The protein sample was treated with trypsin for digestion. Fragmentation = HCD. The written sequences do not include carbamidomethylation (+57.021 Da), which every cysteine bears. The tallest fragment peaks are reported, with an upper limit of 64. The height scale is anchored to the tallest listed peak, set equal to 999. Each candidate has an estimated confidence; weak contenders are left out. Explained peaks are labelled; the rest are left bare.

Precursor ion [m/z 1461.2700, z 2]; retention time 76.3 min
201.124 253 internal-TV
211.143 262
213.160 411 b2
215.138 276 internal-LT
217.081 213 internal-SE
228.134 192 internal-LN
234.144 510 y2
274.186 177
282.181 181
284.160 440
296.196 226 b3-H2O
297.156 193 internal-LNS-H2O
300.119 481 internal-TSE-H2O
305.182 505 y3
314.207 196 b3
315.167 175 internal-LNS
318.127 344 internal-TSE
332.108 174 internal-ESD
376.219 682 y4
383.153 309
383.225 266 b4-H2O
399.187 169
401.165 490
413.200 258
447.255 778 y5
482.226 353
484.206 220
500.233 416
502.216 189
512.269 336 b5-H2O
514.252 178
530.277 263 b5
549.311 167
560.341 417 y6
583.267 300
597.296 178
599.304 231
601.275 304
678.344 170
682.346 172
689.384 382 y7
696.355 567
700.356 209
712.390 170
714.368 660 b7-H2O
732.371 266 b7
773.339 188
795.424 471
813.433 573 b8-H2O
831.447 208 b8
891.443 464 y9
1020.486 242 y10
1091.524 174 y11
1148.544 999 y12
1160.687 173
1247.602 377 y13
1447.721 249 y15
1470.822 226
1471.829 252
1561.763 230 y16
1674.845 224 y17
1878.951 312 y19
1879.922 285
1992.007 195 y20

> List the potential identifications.
VLTSETTVVLGFLNSLVGAESDELAAASK, probability 99%

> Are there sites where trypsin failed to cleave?
Zero.

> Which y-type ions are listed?
y2, y3, y4, y5, y6, y7, y9, y10, y11, y12, y13, y15, y16, y17, y19 and y20.

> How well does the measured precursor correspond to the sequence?
theoretical_mz=1461.2713; error=-0.9 ppm.